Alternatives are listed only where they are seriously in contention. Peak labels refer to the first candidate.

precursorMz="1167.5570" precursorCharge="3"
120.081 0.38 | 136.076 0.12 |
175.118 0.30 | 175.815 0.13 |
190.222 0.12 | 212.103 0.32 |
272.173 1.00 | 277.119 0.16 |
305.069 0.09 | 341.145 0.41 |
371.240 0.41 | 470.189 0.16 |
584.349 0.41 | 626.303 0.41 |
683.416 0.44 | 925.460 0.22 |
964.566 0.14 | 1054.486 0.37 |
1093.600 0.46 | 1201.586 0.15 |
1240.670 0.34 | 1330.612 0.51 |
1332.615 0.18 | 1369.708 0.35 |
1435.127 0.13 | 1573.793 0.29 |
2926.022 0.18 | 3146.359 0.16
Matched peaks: 175.12 y1; 272.17 y2; 371.24 y3; 584.35 y6; 683.42 y7; 964.57 y10; 1093.60 y11; 1240.67 y12; 1369.71 y13; 1573.79 y15; 626.30 b6; 925.46 b8; 1201.59 b10; 1330.61 b11; 212.10 internal-PN; 277.12 internal-EF; 341.15 internal-EPN; 470.19 internal-EPNE; 120.08 Imm-F
Top candidate: GQFGHVWIEFEPNEEGAGFEFEN(-nh3)AIVGGVVPR [0.40]

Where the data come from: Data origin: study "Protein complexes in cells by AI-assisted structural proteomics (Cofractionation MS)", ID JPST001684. The sample is from Bacillus subtilis subsp. subtilis str. 168. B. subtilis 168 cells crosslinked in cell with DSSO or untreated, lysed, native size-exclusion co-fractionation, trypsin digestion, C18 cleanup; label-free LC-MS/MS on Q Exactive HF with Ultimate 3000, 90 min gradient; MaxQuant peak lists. Sample conditions: strain: 168. The protein sample was treated with trypsin for digestion.